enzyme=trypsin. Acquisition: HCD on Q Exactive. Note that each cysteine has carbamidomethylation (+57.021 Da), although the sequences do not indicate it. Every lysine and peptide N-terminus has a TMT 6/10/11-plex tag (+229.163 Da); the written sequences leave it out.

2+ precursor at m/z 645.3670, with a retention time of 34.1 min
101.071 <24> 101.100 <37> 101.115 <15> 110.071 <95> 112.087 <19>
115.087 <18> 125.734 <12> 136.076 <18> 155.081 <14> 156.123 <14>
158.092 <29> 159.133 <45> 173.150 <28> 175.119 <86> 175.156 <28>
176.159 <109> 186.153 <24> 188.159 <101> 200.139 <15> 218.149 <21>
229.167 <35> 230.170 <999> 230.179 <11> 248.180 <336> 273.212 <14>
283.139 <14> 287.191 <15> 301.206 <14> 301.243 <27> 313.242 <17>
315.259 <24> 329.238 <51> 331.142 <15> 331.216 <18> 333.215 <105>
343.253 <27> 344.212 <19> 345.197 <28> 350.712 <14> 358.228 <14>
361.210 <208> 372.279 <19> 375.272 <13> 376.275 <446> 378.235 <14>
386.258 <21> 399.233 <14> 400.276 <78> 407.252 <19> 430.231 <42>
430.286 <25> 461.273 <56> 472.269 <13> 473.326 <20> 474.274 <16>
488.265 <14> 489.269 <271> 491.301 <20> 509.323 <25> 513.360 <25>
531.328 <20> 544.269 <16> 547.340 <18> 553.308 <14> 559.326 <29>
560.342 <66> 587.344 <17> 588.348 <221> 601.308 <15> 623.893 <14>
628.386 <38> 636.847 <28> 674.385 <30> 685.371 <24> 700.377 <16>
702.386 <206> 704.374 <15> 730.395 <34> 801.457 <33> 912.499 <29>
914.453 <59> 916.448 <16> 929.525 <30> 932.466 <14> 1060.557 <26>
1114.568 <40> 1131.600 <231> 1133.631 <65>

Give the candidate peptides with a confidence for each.
MQVNPDK [confident, 99%]

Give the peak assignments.
y1 at 376.275 | y2 at 491.301 | y5 at 801.457 | y6 at 929.525 | b1 at 361.210 | b2 at 489.269 | b4 at 702.386 | b6 at 914.453 | y2-NH3 at 474.274 | y4-NH3 at 685.371 | y6-NH3 at 912.499 | a1 at 333.215 | a2 at 461.273 | a3 at 560.342 | a4 at 674.385 | precursor-NH3 2+ at 636.847 | imm Q at 101.071 | cleaved tag at 230.170

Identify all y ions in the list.
y1, y2, y5 and y6.

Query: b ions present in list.
b1, b2, b4 and b6.